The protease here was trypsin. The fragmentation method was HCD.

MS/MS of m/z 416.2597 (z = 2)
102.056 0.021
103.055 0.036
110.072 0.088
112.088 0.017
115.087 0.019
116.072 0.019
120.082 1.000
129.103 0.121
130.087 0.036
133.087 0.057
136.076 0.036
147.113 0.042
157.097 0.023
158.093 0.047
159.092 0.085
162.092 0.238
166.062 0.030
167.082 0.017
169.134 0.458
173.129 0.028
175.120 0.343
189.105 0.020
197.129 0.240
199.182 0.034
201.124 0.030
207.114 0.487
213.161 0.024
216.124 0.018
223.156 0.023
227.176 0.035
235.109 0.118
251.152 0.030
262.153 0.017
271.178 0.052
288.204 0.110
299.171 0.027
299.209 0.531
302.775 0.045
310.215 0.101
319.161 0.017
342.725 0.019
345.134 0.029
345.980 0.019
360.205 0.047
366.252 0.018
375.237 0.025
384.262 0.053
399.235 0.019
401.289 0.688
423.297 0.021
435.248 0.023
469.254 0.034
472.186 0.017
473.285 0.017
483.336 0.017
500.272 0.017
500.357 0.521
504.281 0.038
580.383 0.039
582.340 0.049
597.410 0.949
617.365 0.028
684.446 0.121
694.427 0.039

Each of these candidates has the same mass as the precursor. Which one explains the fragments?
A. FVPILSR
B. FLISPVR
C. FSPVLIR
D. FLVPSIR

(C)
Matched fragment ions of the b and y series: 5 for A, 3 for B, 9 for C and 5 for D.

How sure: 0.99
Marked peaks: 120.082 = Imm-F, 597.410 = y5, 401.289 = y3, 299.209 = y5++, 500.357 = y4, 207.114 = a2, 169.134 = int(PV-CO), 175.120 = y1, 197.129 = int(PV), 684.446 = y6, 235.109 = b2, 288.204 = y2, 310.215 = int(PVL), 384.262 = y3-NH3, 271.178 = y2-NH3, 158.093 = y1-NH3, 580.383 = y5-NH3, 227.176 = int(LI), 199.182 = int(LI-CO), 213.161 = int(VL), 423.297 = int(PVLI), 342.725 = y6++, 483.336 = y4-NH3, 112.088 = Imm-R-NH3